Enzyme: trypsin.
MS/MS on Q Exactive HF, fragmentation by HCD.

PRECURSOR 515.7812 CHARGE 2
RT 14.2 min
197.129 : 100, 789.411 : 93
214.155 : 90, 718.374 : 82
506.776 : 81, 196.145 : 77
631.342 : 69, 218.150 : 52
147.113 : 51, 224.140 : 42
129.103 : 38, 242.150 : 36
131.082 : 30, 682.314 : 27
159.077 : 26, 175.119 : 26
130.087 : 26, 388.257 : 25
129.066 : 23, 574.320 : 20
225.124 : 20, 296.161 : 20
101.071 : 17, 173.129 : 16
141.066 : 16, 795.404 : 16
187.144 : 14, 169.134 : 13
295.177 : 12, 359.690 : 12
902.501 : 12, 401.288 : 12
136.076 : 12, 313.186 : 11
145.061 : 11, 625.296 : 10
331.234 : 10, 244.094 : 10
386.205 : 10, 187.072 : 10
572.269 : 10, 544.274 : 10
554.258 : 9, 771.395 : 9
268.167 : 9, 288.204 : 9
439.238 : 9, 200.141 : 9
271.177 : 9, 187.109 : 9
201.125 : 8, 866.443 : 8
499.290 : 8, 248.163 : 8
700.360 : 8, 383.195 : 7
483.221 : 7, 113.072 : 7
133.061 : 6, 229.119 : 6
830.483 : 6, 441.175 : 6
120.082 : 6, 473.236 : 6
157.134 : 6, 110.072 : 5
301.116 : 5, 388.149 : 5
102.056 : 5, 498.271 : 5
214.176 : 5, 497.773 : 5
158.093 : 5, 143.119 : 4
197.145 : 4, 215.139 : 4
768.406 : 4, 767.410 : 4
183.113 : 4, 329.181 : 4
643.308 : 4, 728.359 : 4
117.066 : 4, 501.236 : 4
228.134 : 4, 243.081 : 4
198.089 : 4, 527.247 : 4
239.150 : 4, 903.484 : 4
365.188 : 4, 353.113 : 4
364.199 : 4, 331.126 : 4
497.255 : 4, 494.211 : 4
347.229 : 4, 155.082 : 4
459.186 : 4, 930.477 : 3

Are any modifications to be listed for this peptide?
No modifications to list.

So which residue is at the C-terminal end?
K, lysine.

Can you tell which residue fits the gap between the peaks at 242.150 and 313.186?
Gap of 71.036 observed, consistent with residue mass 71.037 for alanine (A).

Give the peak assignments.
- 147.113: y1+ +K
- 218.150: y2+ +A
- 331.234: y3+ +L
- 388.257: y4+ +G
- 574.320: y6+ +GE
- 631.342: y7+ +G
- 718.374: y8+ +S
- 359.690: y8++
- 789.411: y9+ +A
- 902.501: y10+ +L
- 242.150: b2+ +QL
- 313.186: b3+ +A
- 643.308: b7+
- 129.103: y1-H2O+
- 130.087: y1-NH3+
- 200.141: y2-H2O+
- 201.125: y2-NH3+
- 499.290: y5-H2O+
- 700.360: y8-H2O+
- 771.395: y9-H2O+
- 386.205: y9-H2O++
- 224.140: b2-H2O+
- 225.124: b2-NH3+
- 295.177: b3-H2O+
- 296.161: b3-NH3+
- 383.195: b4-NH3+
- 625.296: b7-H2O+
- 682.314: b8-H2O+
- 795.404: b9-H2O+
- 866.443: b10-H2O+
- 101.071: a1+
- 214.155: a2+
- 506.776: prec-H2O++
- 117.066: int SG-CO
- 131.082: int AS-CO
- 141.066: int AS-H2O
- 145.061: int SG
- 159.077: int AS
- 187.072: int GE
- 244.094: int GGE
- 301.116: int GGEG
- 329.181: int LASG
- 331.126: int SGGE
- 102.056: immonium E

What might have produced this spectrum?
QLASGGEGLAK
Reliability: 99%

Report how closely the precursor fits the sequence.
Calculation gives m/z 515.7800, hence an error of +2.3 ppm.